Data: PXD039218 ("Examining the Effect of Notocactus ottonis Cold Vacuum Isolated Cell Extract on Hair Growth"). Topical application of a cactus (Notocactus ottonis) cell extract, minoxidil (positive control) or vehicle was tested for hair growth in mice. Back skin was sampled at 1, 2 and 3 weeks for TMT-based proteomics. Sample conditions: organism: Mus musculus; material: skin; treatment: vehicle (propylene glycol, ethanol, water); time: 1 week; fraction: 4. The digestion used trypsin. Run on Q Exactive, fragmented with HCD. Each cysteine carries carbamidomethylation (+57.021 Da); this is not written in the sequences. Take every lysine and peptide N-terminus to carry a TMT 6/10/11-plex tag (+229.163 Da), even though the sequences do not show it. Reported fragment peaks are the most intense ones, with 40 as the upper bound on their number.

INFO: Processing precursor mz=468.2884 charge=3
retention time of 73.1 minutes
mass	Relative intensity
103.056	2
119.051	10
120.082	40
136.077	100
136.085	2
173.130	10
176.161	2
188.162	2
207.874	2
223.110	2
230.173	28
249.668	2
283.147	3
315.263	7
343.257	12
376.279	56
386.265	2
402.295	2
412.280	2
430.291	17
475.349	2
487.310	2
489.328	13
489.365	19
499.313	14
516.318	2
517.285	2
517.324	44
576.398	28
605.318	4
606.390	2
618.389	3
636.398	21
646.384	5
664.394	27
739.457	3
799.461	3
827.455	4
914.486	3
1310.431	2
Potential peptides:
- LSSFYSLK (prob. 0.99)
Modifications: only the fixed ones; Formula: C61[13C]8H109N11[15N]2O17; Mass error: +11.4 ppm; Bonds covered: 7 of 7; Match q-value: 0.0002; From protein: Serpin B5 (Serpinb5, P70124); Location: 80-87; Precursor neutral mass: 1401.843 Da
Assignments: 136.077 is Imm-Y | 376.279 is y(1) | 517.324 is b(3) | 120.082 is Imm-F | 230.173 is tag ion | 576.398 is y(3) | 664.394 is b(4) | 636.398 is a(4) | 489.365 is y(2) | 430.291 is b(2) | 499.313 is b(3)-H2O | 489.328 is a(3) | 343.257 is b(1) | 315.263 is a(1) | 646.384 is b(4)-H2O | 827.455 is b(5) | 914.486 is b(6) | 799.461 is a(5) | 739.457 is y(4) | 402.295 is a(2) | 412.280 is b(2)-H2O